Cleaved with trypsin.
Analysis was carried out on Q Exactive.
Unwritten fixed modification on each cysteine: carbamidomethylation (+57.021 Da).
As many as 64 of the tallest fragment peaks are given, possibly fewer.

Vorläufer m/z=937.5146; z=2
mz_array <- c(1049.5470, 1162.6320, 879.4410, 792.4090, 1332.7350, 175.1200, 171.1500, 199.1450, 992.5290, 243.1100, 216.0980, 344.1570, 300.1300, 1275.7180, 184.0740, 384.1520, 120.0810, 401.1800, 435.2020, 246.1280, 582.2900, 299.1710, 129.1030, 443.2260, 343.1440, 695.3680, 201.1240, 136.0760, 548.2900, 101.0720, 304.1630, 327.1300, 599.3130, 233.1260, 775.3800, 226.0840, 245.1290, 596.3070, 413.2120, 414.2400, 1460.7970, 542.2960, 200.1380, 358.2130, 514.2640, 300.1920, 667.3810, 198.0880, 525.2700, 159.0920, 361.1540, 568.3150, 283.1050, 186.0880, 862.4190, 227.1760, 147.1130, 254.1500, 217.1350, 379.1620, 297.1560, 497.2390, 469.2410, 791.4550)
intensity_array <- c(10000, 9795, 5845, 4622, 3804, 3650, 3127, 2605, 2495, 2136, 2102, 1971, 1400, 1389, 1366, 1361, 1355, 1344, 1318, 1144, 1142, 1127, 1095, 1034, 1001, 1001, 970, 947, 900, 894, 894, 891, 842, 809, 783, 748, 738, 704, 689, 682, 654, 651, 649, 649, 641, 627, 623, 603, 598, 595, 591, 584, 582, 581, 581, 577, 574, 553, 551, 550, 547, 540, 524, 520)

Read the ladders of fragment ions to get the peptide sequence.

The 2+ precursor ion, m/z 937.5146, has neutral mass 1873.015 Da.

The y series goes from the C-terminus, and its starting value is water plus a proton (19.018):
y1 175.1200: +156.1022 = R
y2 304.1630: +129.0430 = E
y3 435.2020: +131.0390 = M
y4 548.2900: +113.0880 = L/I
y6 792.4090: +244.1190 = tentatively F + P, or L/I + M, order unknown
y7 879.4410: +87.0320 = S
y8 992.5290: +113.0880 = L/I
y9 1049.5470: +57.0180 = G
y10 1162.6320: +113.0850 = L/I
y11 1275.7180: +113.0860 = L/I
y12 1332.7350: +57.0170 = G
y13 1460.7970: +128.0620 = Q
Gap between the last y ion and the whole peptide (MH+): 413.22 = residues left unassigned

Beginning at a proton (1.007), read the b ions from the N-terminus:
b2 199.1450: +198.1377 = possibly V + V
b3 300.1920: +101.0470 = T
b4 414.2400: +114.0480 = N
b5 542.2960: +128.0560 = Q
b6 599.3130: +57.0170 = G

What the steps support is [198.1377]TNQGLLGLS[244.1190]LMER; they leave the rest open. Leu and Ile weigh the same, so both are written L.

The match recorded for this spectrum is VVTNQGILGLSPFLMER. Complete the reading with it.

198.1377 Da is VV, whose residues add up to 198.137.
244.1190 Da is PF, whose residues add up to 244.121.
Calculated mass 1873.013 Da; observed 1873.015 Da.

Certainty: near certain
Identified fragments: 175.1200: y1 | 304.1630: y2 | 435.2020: y3 | 548.2900: y4 | 792.4090: y6 | 879.4410: y7 | 992.5290: y8 | 1049.5470: y9 | 525.2700: y9++ | 1162.6320: y10 | 1275.7180: y11 | 1332.7350: y12 | 1460.7970: y13 | 199.1450: b2 | 300.1920: b3 | 414.2400: b4 | 542.2960: b5 | 599.3130: b6 | 775.3800: y6-NH3 | 862.4190: y7-NH3 | 582.2900: b6-NH3 | 171.1500: a2 | 186.0880: internal-QG | 198.0880: internal-TN-H2O | 201.1240: internal-VT | 216.0980: internal-TN | 217.1350: internal-PF-CO | 227.1760: internal-IL | 243.1100: internal-NQ | 245.1290: internal-PF | 299.1710: internal-QGI | 300.1300: internal-NQG | 344.1570: internal-TNQ | 358.2130: internal-PFL | 401.1800: internal-TNQG | 413.2120: internal-NQGI | 443.2260: internal-VTNQ | 101.0720: imm(Q) | 120.0810: imm(F)